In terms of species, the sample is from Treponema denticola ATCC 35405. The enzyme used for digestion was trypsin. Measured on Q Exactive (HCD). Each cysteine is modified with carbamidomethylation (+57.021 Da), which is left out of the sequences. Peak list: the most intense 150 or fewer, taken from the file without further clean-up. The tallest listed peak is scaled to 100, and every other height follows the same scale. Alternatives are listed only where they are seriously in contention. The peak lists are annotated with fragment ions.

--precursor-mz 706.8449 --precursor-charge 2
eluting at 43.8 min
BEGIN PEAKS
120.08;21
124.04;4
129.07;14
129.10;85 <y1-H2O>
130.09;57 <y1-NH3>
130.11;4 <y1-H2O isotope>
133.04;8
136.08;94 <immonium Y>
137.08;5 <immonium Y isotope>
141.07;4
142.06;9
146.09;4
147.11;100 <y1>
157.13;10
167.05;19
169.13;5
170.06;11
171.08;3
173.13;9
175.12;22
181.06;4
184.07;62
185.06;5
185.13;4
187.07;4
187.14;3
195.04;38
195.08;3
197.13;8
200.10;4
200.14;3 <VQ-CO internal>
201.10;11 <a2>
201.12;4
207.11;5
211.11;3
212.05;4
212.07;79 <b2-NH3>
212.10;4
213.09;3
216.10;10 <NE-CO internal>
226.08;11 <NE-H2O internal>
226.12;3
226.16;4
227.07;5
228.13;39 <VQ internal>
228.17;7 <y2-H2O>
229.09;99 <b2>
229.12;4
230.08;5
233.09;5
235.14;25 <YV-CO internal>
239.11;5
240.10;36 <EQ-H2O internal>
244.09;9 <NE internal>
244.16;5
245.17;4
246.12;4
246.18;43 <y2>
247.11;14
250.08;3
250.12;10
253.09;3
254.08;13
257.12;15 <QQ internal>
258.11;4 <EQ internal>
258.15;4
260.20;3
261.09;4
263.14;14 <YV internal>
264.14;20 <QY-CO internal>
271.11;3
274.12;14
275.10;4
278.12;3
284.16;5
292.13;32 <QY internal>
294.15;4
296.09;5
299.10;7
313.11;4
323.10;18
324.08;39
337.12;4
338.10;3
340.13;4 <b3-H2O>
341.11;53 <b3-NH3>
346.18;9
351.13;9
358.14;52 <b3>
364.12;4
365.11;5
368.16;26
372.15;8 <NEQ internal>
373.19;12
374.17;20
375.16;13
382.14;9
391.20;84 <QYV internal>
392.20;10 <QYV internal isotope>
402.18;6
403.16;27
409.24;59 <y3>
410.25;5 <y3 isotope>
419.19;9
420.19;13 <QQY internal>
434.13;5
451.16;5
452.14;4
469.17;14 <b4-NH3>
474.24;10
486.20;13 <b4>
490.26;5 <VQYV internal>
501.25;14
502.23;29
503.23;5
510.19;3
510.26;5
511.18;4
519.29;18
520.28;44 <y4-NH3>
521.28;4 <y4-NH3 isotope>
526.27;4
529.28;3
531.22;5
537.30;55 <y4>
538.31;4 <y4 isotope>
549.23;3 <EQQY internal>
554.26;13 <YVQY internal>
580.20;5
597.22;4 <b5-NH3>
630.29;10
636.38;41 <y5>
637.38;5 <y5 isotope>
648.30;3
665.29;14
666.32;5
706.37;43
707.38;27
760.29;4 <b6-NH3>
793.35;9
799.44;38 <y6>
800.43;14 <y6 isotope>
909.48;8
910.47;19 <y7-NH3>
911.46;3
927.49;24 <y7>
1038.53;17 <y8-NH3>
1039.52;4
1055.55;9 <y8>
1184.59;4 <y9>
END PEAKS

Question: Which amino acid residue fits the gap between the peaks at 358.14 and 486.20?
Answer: For a gap of 128.06, the match is glutamine (Q), with residue mass 128.06.

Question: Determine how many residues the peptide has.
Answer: The peptide is 11 residues long.

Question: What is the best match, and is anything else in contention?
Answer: NNEQQYVQYVK
Match probability: 99%

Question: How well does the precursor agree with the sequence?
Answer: Calculated m/z 706.8439 implies an error of +1.5 ppm.

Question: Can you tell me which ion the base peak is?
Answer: mz=147.11; ion=y1; description=the last residue (K), charge 1+

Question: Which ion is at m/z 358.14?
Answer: The signal at m/z 358.14 is annotated b3: the first 3 residues (NNE), charge 1+.

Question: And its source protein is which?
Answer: Beta-1,4-galactosyltransferase, putative (TDE_1430, Q73MS7), residues 248 to 258.